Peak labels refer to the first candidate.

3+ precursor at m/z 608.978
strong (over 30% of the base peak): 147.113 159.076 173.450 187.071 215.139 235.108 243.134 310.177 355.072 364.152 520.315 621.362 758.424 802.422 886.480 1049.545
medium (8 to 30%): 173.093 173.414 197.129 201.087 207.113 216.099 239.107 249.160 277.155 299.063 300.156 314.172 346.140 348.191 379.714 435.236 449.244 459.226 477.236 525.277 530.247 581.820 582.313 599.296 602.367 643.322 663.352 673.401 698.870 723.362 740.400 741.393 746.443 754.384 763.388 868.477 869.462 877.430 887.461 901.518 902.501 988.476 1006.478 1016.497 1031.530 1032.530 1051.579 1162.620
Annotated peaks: 147.113 is y1 | 310.177 is y2 | 520.315 is y4 | 621.362 is y5 | 758.424 is y6 | 379.714 is y6^2 | 886.480 is y7 | 1049.545 is y8 | 525.277 is y8^2 | 1162.620 is y9 | 581.820 is y9^2 | 663.352 is y10^2 | 698.870 is y11^2 | 763.388 is y12^2 | 187.071 is b2 | 300.156 is b3 | 741.393 is y6-NH3 | 868.477 is y7-H2O | 869.462 is y7-NH3 | 435.236 is y7-NH3^2 | 1031.530 is y8-H2O | 1032.530 is y8-NH3 | 754.384 is y12-H2O^2 | 159.076 is a2 | 173.093 is int EA-CO | 201.087 is int EA | 207.113 is int AY-CO | 215.139 is int EI-CO | 235.108 is int AY | 243.134 is int EI | 249.160 is int YL-CO | 277.155 is int YL | 314.172 is int IEA | 346.140 is int EAY-H2O | 348.191 is int AYL | 364.152 is int EAY | 477.236 is int IEAY
Putative peptide: GEIEAYLYQHTPLYK (confident)
PTMs: none | Formula: C86H125N19O25 | Intensity explained: 70% | Bonds covered: 12 of 14 | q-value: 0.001 | Protein match: Major outer membrane protein (HMPREF0397_1003, D5RCR8) | Location: 265-279 | Protein's organism: Fusobacterium nucleatum | Termini: one end was not made by the enzyme | Order taken from the database: G1-E2, P12-L13

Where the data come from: Organism of origin: Fusobacterium nucleatum subsp. nucleatum ATCC 23726. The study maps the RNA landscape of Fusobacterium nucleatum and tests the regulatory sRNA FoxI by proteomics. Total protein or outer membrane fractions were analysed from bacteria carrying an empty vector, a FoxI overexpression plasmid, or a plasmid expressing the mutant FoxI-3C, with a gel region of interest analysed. Experimental condition: strain: ATCC 23726. Digestion of the proteins employed trypsin. Tandem mass spectra were obtained on Orbitrap Fusion by means of HCD fragmentation.